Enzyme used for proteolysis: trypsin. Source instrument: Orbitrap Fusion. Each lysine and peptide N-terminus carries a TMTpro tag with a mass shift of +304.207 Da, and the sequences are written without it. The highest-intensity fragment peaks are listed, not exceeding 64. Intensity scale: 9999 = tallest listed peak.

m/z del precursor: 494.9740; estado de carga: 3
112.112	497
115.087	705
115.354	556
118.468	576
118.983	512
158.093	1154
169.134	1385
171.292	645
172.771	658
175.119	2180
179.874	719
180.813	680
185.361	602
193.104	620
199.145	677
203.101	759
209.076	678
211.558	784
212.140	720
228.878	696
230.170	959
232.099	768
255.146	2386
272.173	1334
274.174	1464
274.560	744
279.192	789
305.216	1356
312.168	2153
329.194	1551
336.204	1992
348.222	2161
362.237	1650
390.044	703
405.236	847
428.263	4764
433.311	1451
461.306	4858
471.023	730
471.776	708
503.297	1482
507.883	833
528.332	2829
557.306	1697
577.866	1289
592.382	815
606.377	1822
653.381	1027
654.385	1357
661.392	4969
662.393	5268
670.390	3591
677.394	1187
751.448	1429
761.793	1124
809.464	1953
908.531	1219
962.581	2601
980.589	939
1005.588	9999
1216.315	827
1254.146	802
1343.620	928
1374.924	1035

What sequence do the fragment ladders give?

Precursor (3+) at m/z 494.9740: neutral mass 1481.900 Da.

We read the y series from the C-terminus, starting from water plus a proton (19.018):
y1 175.119: +156.101 = R
y2 272.173: +97.054 = P
y3 329.194: +57.021 = G
y4 428.263: +99.069 = V
y5 557.306: +129.043 = E
y6 670.390: +113.084 = L/I
Delta (MH+ - last y): 812.52 = an unresolved gap

The b-ion series, read from the N-terminus, with a start of 1.007 (one proton):
b1 362.237: +361.230 = G with the terminal +304.21
b2 461.306: +99.069 = V

b 461.306 plus y 670.390 differs from the neutral mass plus two protons by 352.22 = an unresolved gap

Combined: GV{352.22}LEVGPR. These steps give only the mass of each gap. Mass does not tell L from I, so L stands for either.

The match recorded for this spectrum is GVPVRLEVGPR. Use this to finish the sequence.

PVR accounts for the 352.22 gap (calc. 352.222).
Calculated mass 1481.900 Da; observed 1481.900 Da.

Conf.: near certain, 99%
Assignments: y1-17 = 158.093; y1 = 175.119; y2-17 = 255.146; y2 = 272.173; intact tag = 305.216; y3-17 = 312.168; y3 = 329.194; b1 = 362.237; y7-17^2+ = 405.236; y4 = 428.263; a2 = 433.311; b2 = 461.306; y9-17^2+ = 503.297; b7^2+ = 528.332; y5 = 557.306; b8^2+ = 577.866; b9^2+ = 606.377; y6 = 670.390; y7-17 = 809.464; y8-17 = 908.531; y9-17 = 1005.588